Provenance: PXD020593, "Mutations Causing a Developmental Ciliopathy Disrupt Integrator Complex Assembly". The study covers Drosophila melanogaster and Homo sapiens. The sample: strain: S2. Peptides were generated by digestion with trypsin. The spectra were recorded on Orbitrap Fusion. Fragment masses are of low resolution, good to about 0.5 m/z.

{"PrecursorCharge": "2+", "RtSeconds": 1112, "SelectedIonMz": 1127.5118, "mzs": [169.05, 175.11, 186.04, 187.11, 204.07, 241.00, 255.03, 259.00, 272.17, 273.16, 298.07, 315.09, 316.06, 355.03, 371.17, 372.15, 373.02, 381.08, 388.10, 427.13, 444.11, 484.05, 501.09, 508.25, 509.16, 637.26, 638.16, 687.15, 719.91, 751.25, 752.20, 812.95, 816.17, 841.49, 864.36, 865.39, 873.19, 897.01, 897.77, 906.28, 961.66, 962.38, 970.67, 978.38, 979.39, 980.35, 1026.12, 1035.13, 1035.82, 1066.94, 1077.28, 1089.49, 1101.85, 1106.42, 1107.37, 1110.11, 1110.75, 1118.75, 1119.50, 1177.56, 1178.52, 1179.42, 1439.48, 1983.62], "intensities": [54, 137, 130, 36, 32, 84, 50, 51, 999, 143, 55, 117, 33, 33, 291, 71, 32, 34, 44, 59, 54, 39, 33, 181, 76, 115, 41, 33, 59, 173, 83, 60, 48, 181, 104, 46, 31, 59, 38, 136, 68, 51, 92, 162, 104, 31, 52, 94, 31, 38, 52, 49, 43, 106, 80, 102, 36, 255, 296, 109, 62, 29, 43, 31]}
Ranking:
1. GQEEEGGEGGFAQNLNEHVPR | almost certain
Modifications: none | Molecular formula: C93H140N30O36 | Calculated mass: 2253.0047 Da | Mass error: +1.9 ppm | Intensity explained: 76% | Backbone bonds with an ion: 18 of 20 | Order not shown by the fragments: G1-Q2, G10-F11
Matched peaks: 272.17 [y2], 371.17 [y3], 1118.75 [precursor-18^2], 508.25 [y4], 841.49 [y16^2], 751.25 [y6], 978.38 [y8], 175.11 [y1], 906.28 [y17^2], 186.04 [b2], 315.09 [b3], 637.26 [y5], 1177.56 [y10], 1106.42 [y9], 979.39 [y8 13C], 864.36 [y7], 1035.13 [y19^2], 970.67 [y18^2], 752.20 [y6 13C], 1107.37 [y9 13C], 509.16 [y4 13C], 372.15 [y3 13C], 1178.52 [y10 13C], 812.95 [y15^2], 719.91 [y13^2], 897.01 [y17-18^2], 427.13 [b4-17], 298.07 [b3-17], 444.11 [b4], 169.05 [b2-17], 1077.28 [b11], 255.03 [y2-17], 1089.49 [y9-17], 816.17 [b8], 865.39 [y7 13C], 638.16 [y5 13C], 687.15 [b7], 873.19 [b9]